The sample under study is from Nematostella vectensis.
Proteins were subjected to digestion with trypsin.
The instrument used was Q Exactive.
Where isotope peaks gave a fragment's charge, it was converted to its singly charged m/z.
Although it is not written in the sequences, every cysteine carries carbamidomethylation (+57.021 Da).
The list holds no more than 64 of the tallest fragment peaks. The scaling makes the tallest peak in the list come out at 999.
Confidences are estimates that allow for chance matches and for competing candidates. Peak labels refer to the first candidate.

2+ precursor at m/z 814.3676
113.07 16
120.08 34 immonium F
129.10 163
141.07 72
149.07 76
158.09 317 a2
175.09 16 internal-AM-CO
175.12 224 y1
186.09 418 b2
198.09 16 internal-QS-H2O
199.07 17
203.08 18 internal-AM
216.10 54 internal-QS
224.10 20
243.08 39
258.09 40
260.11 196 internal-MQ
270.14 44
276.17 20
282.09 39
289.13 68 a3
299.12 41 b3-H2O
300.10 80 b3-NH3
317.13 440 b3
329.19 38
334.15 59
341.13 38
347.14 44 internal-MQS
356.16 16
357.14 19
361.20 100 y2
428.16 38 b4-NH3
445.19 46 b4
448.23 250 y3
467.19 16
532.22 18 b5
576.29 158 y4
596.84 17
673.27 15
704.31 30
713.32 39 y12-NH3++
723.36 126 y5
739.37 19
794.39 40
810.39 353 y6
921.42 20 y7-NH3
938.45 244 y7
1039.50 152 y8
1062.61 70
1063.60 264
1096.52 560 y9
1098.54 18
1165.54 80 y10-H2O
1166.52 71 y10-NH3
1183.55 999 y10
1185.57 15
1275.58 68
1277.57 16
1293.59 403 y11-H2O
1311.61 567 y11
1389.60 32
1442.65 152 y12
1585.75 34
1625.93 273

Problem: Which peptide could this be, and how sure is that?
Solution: {"NAMQSGTQSFQSWR": "confident, 99%"}

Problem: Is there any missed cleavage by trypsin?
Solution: No site was missed.

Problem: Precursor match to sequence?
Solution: The theoretical value, m/z 814.3677, yields a relative error of -0.1 ppm.

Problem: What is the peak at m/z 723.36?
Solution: The annotation at m/z 723.36 is y5, which stands for the last 5 residues (FQSWR), charge 1+.